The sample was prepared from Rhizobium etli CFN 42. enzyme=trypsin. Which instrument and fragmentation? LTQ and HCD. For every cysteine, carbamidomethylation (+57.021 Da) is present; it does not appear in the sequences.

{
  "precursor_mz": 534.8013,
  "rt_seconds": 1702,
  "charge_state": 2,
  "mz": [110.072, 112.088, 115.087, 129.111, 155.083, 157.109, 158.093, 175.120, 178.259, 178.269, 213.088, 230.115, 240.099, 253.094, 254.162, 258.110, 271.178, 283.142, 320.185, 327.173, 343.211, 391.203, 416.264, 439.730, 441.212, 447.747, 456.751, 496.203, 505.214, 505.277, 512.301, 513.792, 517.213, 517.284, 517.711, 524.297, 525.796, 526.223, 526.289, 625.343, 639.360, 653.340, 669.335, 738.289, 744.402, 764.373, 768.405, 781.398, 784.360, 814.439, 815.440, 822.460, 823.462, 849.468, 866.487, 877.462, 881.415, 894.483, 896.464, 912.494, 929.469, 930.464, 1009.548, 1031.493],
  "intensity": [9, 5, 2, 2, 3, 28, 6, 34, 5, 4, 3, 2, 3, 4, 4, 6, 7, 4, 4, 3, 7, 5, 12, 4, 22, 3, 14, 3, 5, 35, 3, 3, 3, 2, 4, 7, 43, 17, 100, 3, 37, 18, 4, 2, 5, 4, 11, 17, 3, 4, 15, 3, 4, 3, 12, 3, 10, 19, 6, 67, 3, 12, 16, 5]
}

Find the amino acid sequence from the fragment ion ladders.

The precursor has m/z 534.8013 and charge 2+, which gives a neutral mass of 1067.588 Da.

The y series goes from the C-terminus, and its starting value is water plus a proton (19.018):
y1 175.120: +156.102 = R
y3 416.264: +241.144 = a gap that could be L/I + Q
y(n) 744.402: +328.138 = residues left unassigned
y(n) 815.440: +71.038 = A
y(n) 912.494: +97.054 = P
Remainder from the last y ion to MH+: 156.10 = R

b series, N-terminal residue first, counted from a proton (1.007):
b2 254.162: +253.155 = a gap that could be P + R
b(n) 524.297: +270.135 = a gap that could be N + R
b(n) 653.340: +129.043 = E
b(n) 781.398: +128.058 = Q
b(n) 894.483: +113.085 = L/I
From the final b ion to the full peptide (MH+, water subtracted): 156.10 = R

Given the precursor mass, the b ion at 524.297 and the y ion at 744.402 break bonds that are 199.10 apart: a gap that could be A + Q

So far the sequence reads RPA<gap 199.10>EQLR, with masses in place of the unread parts. Read L as L or I.

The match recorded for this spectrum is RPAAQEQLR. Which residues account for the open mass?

AQ weighs 199.096, for the gap of 199.10.
Its calculated mass is 1067.584 Da, and the precursor gives 1067.588.

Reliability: 0.99
Fragment ions: 175.120: y1, 416.264: y3, 744.402: y6, 815.440: y7, 912.494: y8, 456.751: y8++, 254.162: b2, 524.297: b5, 653.340: b6, 327.173: b6++, 781.398: b7, 391.203: b7++, 894.483: b8, 447.747: b8++, 157.109: y1-H2O, 158.093: y1-NH3, 271.178: y2-NH3, 764.373: b7-NH3, 877.462: b8-NH3, 625.343: a6, 866.487: a8, 525.796: precursor-H2O++, 526.289: precursor-NH3++, 230.115: QE-CO internal, 240.099: QE-H2O internal, 258.110: QE internal, 112.088: immonium R-NH3